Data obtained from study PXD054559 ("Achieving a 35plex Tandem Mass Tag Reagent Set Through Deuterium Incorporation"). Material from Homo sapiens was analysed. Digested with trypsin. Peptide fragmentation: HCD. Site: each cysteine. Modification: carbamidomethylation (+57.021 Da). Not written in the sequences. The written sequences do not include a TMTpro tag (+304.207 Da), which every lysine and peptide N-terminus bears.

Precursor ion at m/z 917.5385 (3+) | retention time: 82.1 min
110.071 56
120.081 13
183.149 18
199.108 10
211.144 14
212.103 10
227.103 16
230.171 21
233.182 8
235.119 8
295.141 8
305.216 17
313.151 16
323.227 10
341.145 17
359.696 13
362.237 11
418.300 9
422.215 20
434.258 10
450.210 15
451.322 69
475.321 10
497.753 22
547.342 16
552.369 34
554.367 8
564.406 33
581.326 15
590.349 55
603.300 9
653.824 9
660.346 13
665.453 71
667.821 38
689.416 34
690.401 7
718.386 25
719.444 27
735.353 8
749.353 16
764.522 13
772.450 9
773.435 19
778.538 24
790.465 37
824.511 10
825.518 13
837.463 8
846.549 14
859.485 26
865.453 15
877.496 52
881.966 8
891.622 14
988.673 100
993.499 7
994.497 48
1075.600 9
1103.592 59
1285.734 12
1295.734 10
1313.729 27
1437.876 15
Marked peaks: 110.071 Imm-H, 183.149 int. PL-28, 199.108 int. PT, 211.144 int. PL, 227.103 int. PE, 235.119 int. HP, 295.141 int. PTN-18, 305.216 whole tag, 313.151 int. PTN, 362.237 b1, 450.210 int. PTNH, 451.322 y1, 475.321 b2, 554.367 y7-18^2+, 564.406 y2, 590.349 b3, 660.346 int. PLPTNH, 665.453 y3, 689.416 b4, 719.444 y10^2+, 772.450 b5-18, 778.538 y4, 790.465 b5, 824.511 y12^2+, 859.485 b6-18, 877.496 b6, 881.966 b14^2+, 891.622 y5, 988.673 y6, 1075.600 a8, 1103.592 b8, 1285.734 a10, 1313.729 b10, 1437.876 y10
Leading candidate: GLDVTSPEPLPTNHPLLTLK
P(correct): 99%
Modifications: only the fixed ones
Calculated monoisotopic mass: 2749.5875 Da
Backbone bonds with an ion: 14 of 19
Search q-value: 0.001
Protein match: Glyoxylate reductase/hydroxypyruvate reductase (GRHPR, Q9UBQ7)
Location: 267-286
Protein's organism: Homo sapiens
Measured neutral mass: 2749.594 Da
Cleavage: one end was not made by the enzyme